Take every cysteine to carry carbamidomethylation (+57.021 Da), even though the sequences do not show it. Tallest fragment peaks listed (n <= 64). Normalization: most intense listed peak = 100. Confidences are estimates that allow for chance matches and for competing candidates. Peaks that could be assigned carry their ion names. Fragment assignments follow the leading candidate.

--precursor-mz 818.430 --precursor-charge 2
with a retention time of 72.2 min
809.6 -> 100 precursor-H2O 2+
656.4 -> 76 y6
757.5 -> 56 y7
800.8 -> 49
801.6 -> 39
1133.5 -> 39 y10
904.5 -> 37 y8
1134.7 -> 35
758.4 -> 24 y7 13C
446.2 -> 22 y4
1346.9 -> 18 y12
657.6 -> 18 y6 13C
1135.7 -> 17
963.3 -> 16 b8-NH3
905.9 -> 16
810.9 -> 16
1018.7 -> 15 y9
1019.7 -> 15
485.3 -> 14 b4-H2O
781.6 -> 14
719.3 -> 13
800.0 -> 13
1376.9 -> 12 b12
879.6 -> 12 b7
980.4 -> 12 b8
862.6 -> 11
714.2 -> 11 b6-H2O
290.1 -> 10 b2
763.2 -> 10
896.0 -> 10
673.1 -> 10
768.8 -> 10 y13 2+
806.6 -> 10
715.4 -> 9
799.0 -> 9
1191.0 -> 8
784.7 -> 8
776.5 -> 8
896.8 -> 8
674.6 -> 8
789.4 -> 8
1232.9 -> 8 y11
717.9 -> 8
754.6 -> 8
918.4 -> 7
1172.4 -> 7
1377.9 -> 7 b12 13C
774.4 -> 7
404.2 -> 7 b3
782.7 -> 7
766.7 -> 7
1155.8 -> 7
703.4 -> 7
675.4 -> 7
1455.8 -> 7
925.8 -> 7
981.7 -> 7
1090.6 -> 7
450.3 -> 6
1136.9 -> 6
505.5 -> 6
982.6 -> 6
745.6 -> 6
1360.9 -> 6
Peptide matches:
1. VW[Trp->Kynurenin]NVDNFTPIGEIK (0.90)
Mods: oxidation to kynurenine on W2
Monoisotopic mass: 1634.8304 Da
Source protein: Kinesin-like protein KIF21B (Kif21b, Q9QXL1)
Residues: 1573-1586
Organism: Mus musculus
Observed mass: 1634.845 Da

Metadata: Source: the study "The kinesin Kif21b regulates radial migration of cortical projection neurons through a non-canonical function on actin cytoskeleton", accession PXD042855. The sample derives from Mus musculus. Sample details: material: brain cortex; time: embryonic day 18. The proteins underwent trypsin digestion. The measurements used Orbitrap Exploris 480 as the mass spectrometer and CID for fragmentation. Fragment tolerance: 0.5 m/z.